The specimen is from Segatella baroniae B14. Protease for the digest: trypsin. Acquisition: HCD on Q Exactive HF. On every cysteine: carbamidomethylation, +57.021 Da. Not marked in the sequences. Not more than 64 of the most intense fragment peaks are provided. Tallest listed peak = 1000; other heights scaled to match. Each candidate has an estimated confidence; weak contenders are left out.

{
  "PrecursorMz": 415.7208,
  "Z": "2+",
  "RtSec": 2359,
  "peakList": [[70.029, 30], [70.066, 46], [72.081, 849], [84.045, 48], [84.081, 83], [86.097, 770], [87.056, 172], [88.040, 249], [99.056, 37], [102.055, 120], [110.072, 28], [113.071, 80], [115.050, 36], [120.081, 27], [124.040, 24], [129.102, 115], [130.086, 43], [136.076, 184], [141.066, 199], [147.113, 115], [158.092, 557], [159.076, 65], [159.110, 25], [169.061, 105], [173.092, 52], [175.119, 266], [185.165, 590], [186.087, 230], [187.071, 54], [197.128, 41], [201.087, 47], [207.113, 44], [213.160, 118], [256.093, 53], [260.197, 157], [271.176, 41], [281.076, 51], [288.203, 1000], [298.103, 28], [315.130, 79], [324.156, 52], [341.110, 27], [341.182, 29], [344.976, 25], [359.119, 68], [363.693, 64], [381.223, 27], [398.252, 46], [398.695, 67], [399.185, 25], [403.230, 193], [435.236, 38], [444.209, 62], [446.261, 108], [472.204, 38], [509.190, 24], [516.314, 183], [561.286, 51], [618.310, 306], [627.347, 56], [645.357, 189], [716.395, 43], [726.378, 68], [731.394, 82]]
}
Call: NAEIDIR (0.99)
Chemical formula: C34H59N11O13
Calculated mass: 829.4294 Da
Precursor error: -2.8 ppm
Backbone bonds with an ion: 6 of 6
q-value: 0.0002
Source protein: Putative outer membrane protein (PBR_0535, D8DZS0)
Location: 159-165
Taxon: Segatella baroniae
Neutral mass: 829.427 Da
Residues whose order the peaks leave open: none
Assigned peaks: 84.045 is imm. E-18 | 86.097 is imm. L/I | 87.056 is a1 | 88.040 is imm. D | 102.055 is imm. E | 158.092 is a2 | 169.061 is b2-17 | 173.092 is int AE-28 | 175.119 is y1 | 186.087 is b2 | 201.087 is int AE | 271.176 is y2-17 | 288.203 is y2 | 298.103 is b3-17 | 315.130 is b3 | 403.230 is y3 | 516.314 is y4 | 627.347 is y5-18 | 645.357 is y5 | 716.395 is y6